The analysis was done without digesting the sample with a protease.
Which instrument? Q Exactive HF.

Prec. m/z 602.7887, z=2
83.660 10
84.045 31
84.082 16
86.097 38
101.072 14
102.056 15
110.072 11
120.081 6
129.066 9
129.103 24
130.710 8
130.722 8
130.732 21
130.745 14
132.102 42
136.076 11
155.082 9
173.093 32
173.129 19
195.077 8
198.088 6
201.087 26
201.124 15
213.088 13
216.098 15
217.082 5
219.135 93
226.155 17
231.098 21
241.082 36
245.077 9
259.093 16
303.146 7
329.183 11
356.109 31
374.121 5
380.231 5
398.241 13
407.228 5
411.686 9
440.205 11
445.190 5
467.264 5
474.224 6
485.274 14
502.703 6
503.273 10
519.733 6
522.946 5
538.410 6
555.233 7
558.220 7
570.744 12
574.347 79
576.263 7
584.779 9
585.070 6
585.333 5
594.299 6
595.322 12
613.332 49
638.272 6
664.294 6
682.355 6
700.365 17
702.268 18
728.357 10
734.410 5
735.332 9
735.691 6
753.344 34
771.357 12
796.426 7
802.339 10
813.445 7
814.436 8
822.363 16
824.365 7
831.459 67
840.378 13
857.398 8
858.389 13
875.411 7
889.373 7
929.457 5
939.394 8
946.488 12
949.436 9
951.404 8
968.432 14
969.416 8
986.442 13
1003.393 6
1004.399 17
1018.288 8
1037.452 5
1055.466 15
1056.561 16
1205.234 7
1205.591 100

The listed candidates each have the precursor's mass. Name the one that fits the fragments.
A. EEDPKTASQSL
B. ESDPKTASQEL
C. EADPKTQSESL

A
Matched ions (b and y): 10 for A, 2 for B and 5 for C.

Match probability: 99%
Annotated peaks: y_1 (132.102); y_2 (219.135); y_7 (734.410); y_8 (831.459); y_9 (946.488); b_2 (259.093); b_3 (374.121); b_7 (771.357); b_8 (858.389); b_9 (986.442); y_2-H2O (201.124); y_3-H2O (329.183); y_8-H2O (813.445); y_8-NH3 (814.436); y_8-H2O²⁺ (407.228); y_9-NH3 (929.457); b_2-H2O (241.082); b_3-H2O (356.109); b_7-H2O (753.344); b_8-H2O (840.378); b_9-H2O (968.432); b_9-NH3 (969.416); b_10-H2O (1055.466); a_1 (102.056); a_2 (231.098); int(PKTA) (398.241); int(PKTAS) (485.274); int(PKTASQ) (613.332); imm. E-H2O (84.045); imm. K-NH3 (84.082); imm. L/I (86.097); imm. Q (101.072)